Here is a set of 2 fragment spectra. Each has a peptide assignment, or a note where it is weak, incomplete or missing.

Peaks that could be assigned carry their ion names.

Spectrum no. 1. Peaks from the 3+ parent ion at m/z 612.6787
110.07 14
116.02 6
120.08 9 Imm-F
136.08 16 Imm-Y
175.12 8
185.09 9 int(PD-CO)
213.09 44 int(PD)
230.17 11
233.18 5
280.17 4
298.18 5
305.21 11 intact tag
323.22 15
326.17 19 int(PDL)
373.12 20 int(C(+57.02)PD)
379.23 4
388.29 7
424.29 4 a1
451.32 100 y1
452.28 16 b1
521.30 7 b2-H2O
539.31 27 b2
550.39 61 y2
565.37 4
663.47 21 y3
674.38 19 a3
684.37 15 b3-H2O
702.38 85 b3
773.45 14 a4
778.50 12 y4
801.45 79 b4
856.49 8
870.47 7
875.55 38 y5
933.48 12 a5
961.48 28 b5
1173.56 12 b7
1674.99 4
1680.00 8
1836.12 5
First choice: (+304.21)-FSYVC(+57.02)PDLVK(+304.21) [very high]
Precursor error: -0.3 ppm
Taxon: Python bivittatus
Neutral mass: 1835.014 Da
Residues the ladder does not order: none

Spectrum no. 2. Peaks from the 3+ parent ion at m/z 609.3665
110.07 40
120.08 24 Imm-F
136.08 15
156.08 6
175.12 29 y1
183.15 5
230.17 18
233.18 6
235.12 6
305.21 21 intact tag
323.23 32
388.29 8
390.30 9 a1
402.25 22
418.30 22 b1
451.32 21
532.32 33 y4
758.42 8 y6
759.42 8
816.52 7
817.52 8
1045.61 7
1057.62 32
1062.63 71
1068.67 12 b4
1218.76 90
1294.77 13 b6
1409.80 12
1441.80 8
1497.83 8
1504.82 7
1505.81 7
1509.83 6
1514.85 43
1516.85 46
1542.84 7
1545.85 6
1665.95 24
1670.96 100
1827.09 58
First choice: (+304.21)-LSMK(+304.21)PEPLFR [moderate]
Neutral mass: 1825.078 Da

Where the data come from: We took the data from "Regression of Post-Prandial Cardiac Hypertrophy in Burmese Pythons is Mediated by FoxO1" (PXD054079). The sample derives from Python bivittatus. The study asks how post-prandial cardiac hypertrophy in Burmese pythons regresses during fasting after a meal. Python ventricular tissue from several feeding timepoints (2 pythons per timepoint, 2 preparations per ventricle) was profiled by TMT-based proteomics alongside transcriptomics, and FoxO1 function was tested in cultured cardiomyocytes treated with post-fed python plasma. Proteins were cut into peptides with trypsin. Which instrument? Q Exactive HF-X. Peaks come from MaxQuant's processed lists, in which most multiply charged fragments are given as 1+.